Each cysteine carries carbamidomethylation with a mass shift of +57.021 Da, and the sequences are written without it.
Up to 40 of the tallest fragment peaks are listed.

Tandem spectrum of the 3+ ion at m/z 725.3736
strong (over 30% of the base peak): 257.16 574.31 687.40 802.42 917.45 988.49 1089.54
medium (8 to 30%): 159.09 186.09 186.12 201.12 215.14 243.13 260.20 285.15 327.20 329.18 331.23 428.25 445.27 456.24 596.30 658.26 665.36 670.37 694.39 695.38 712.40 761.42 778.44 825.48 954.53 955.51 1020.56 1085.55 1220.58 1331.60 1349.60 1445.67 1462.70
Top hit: GAGVTLNVLEMTADDLENALK
Confidence: confident, 99%
Modified residues: none; Theoretical neutral mass: 2173.0936 Da; Mass error: +2.4 ppm; Order not fixed by the main ion series: G1-G3, T5-V8, L20-K21
What each peak is: {"186.09": "b3", "201.12": "int VT", "215.14": "int TL", "243.13": "int LE", "257.16": "a4", "260.20": "y2", "285.15": "b4", "327.20": "int LNV", "329.18": "int TLN", "331.23": "y3", "428.25": "y4-NH3", "445.27": "y4", "456.24": "int NVLE", "574.31": "y5", "596.30": "b7-NH3", "670.37": "y6-NH3", "687.40": "y6", "694.39": "b8-H2O", "712.40": "b8", "802.42": "y7", "825.48": "b9", "917.45": "y8", "954.53": "b10", "988.49": "y9", "1085.55": "b11", "1089.54": "y10", "1220.58": "y11", "1331.60": "y12-H2O", "1349.60": "y12", "1445.67": "y13-NH3", "1462.70": "y13"}

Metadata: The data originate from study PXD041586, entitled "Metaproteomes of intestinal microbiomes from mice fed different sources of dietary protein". The sample: strain: C57BL/6J; material: feces; treatment: 20% casein protein diet. Peptides were produced with trypsin as the protease. Recorded with HCD fragmentation (instrument: Q Exactive HF).